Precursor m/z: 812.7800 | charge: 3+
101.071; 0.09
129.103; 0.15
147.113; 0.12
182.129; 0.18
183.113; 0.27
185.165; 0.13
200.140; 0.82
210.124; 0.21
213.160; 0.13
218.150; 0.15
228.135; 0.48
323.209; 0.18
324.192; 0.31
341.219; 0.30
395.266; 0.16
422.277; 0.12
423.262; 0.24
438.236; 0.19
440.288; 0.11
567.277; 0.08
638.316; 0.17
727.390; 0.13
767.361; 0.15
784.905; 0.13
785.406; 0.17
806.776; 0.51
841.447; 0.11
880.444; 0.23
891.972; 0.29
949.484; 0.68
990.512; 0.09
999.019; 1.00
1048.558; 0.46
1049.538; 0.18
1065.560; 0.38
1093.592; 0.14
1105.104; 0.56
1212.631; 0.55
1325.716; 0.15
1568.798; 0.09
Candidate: QVLVVDTLDQIFGKLEAEGYAK
How sure: 0.99
Theoretical neutral mass: 2435.2948 Da
Matched intensity: 92%
Backbone bonds with an ion: 18 of 21
Protein: Small ribosomal subunit protein eS24 (rps24e, P61193)
Residues: 48-69
Taxon: Methanococcus maripaludis
Precursor neutral mass: 2435.318 Da
Peak labels: 101.071 a1, 129.103 y1-H2O, 147.113 y1, 185.165 int. VL-CO, 200.140 a2, 210.124 b2-H2O, 213.160 int. VL, 218.150 y2, 228.135 b2, 323.209 b3-H2O, 324.192 b3-NH3, 341.219 b3, 422.277 b4-H2O, 423.262 b4-NH3, 438.236 y4, 440.288 b4, 567.277 y5, 638.316 y6, 727.390 y13++, 767.361 y7, 784.905 y14++, 785.406 y14++ isotope, 806.776 prec-H2O+++, 841.447 y15++, 880.444 y8, 891.972 y16++, 949.484 y17++, 999.019 y18++, 1048.558 y19++, 1065.560 y10, 1093.592 b10-H2O, 1105.104 y20++, 1212.631 y11, 1325.716 y12, 1568.798 y14

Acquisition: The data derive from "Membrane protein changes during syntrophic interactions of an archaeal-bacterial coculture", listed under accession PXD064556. Species listed for the study: Nitratidesulfovibrio vulgaris str. Hildenborough and Methanococcus maripaludis S2. The sample: treatment: monoculture; material: whole cells; medium: CCMA medium, anaerobic, 37 °C; time: stationary phase. The sample was digested using trypsin. Spectra from Orbitrap Exploris 480, fragmentation method HCD.